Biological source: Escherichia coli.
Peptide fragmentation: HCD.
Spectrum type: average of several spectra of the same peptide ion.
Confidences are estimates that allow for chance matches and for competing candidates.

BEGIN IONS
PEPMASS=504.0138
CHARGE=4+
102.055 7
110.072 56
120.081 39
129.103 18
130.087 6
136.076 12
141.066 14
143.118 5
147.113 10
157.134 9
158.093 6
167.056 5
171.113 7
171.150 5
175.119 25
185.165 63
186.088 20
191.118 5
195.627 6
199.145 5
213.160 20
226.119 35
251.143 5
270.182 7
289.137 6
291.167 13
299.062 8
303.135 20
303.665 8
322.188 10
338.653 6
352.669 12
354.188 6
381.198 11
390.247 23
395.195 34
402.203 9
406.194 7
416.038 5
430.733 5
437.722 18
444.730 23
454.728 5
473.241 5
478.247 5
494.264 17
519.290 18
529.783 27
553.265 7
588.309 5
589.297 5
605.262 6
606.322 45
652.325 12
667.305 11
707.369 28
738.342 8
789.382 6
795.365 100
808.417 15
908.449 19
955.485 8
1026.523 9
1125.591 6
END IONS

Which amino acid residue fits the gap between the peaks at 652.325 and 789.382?
The spacing of 137.057 matches histidine (H), whose residue mass is 137.059.

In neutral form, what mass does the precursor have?
2012.026 Da, the result of (m/z minus 1.00728) times 4.

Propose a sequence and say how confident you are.
LAHAMGAHVVAFTTSESKR - confident, 99%

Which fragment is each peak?
102.055 -> immonium E; 110.072 -> immonium H; 120.081 -> immonium F; 143.118 -> internal VA-28; 157.134 -> a2; 158.093 -> y1-17; 171.113 -> internal VA; 171.150 -> internal VV-28; 175.119 -> y1; 195.627 -> y3(2+); 199.145 -> internal VV; 251.143 -> y4-18(2+); 270.182 -> internal VVA; 303.665 -> y5(2+); 322.188 -> b3; 354.188 -> y6(2+); 390.247 -> y3; 395.195 -> b8(2+); 444.730 -> b9(2+); 478.247 -> y8(2+); 494.264 -> b10(2+); 519.290 -> y4; 529.783 -> b11(2+); 588.309 -> y5-18; 589.297 -> y5-17; 606.322 -> y5; 652.325 -> b7; 707.369 -> y6; 789.382 -> b8; 808.417 -> y7; 955.485 -> y8; 1026.523 -> y9; 1125.591 -> y10

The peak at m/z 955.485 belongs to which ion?
What appears at m/z 955.485 is y8, namely the last 8 residues (FTTSESKR), charge 1+.

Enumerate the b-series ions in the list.
b3, b7, b8, b9, b10 and b11.